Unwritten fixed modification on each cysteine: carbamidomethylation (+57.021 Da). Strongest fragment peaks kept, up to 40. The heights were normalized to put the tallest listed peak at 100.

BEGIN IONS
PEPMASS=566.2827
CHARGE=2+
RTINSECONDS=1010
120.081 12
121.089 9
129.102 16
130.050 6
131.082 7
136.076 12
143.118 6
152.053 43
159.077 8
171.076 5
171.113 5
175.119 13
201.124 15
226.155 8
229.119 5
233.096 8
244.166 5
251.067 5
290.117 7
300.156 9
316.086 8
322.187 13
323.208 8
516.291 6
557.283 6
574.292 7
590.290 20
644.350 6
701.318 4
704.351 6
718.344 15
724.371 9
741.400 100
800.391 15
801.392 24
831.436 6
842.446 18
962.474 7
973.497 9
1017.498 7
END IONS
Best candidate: SAMTPQNLNR (99%)
Modifications: none; Calculated monoisotopic mass: 1130.5502 Da; Intensity explained: 38%; Cleavages seen: 6 of 9; Protein match: Keratin, type II cuticular Hb4 (KRT84, Q9NSB2); Position in protein: 21-30; Taxon: Homo sapiens; Specificity: one end was not made by the enzyme; Order not shown by the fragments: S1-A2, N7-N9
Peak labels: y1 = 175.119, y4 = 516.291, y5 = 644.350, y6 = 741.400, y7 = 842.446, y8 = 973.497, b2 = 159.077, b3 = 290.117, y6-NH3 = 724.371, a2 = 131.082, precursor-H2O^2 = 557.283

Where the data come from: The material is from Homo sapiens. The proteins had been digested by trypsin.